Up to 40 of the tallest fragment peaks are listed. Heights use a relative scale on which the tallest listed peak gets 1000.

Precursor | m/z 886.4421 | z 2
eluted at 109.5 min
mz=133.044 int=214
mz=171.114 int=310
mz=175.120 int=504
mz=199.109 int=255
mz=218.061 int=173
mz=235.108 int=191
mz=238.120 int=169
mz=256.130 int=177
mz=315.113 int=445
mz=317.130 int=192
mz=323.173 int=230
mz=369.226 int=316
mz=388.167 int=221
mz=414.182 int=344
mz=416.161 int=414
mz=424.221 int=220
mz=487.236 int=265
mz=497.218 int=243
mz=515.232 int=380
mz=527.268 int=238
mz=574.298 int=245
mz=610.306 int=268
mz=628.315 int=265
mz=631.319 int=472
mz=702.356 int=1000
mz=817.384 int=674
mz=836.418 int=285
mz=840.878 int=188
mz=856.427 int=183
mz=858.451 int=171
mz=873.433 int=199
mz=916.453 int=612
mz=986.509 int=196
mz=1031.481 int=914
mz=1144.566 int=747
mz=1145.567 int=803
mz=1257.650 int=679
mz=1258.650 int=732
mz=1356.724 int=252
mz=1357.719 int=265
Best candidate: TPGC(cam)VLLDVDAGPSTNR
Certainty: confident, 99%
Competing matches: none
Modified residues: carbamidomethylation on C4
Molecular formula: C73H122N22O27S
Share of listed intensity explained: 86%
Backbone bonds with an ion: 12 of 16
Organism: Homo sapiens
Neutral mass: 1770.870 Da
Stretches of unproven order: T1-P2, P13-N16
Peak identities: y7 = 702.356, y10 = 1031.481, y11 13C = 1145.567, y11 = 1144.566, y12 13C = 1258.650, y12 = 1257.650, y8 = 817.384, y9 = 916.453, y1 = 175.120, y6 = 631.319, internal PGC(cam) = 315.113, b4 = 416.161, b5 = 515.232, internal PGC(cam)V = 414.182, a2 = 171.114, b6-H2O = 610.306, b6 = 628.315, a5 = 487.236, y13 13C = 1357.719, b2 = 199.109, y13 = 1356.724, y5 = 574.298, b5-H2O = 497.218, internal PGC(cam)VL = 527.268, a4 = 388.167, imm(C(cam)) = 133.044, internal GC(cam)V = 317.130, b8 = 856.427, b3 = 256.130, internal GC(cam) = 218.061, b3-H2O = 238.120

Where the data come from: Sample origin: Homo sapiens. Fragmented using HCD.